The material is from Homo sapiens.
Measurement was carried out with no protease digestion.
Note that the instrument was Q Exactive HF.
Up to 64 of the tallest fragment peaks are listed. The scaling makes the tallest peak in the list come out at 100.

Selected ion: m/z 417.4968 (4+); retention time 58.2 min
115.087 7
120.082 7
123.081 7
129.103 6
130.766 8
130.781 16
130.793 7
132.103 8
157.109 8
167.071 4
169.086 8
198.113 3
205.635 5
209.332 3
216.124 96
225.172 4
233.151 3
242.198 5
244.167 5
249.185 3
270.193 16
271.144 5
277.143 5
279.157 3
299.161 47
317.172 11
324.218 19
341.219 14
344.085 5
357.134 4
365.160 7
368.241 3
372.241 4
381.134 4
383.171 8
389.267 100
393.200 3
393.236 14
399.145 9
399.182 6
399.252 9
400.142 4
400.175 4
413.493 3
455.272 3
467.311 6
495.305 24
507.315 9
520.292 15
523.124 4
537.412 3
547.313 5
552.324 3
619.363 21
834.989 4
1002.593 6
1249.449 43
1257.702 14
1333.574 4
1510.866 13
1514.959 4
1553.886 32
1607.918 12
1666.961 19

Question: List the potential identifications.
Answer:
#1 RPRPGTGLGRVMRTL, 99%

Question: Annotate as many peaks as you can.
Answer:
132.103 y1
233.151 y2
520.292 y4
619.363 y5
1002.593 y9
552.324 y10^2
1257.702 y12
1510.866 y14
205.635 b3^2
507.315 b4
393.236 b3-NH3
547.313 b5-NH3
1666.961 precursor

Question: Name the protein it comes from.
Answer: Transmembrane emp24 domain-containing protein 9 (TMED9, Q9BVK6), residues 11 to 25.

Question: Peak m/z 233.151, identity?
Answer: That's y2 at m/z 233.151, in other words the last 2 residues (TL), charge 1+.

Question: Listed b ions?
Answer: b3 and b4.

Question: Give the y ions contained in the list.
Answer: y1, y2, y4, y5, y9, y10, y12 and y14.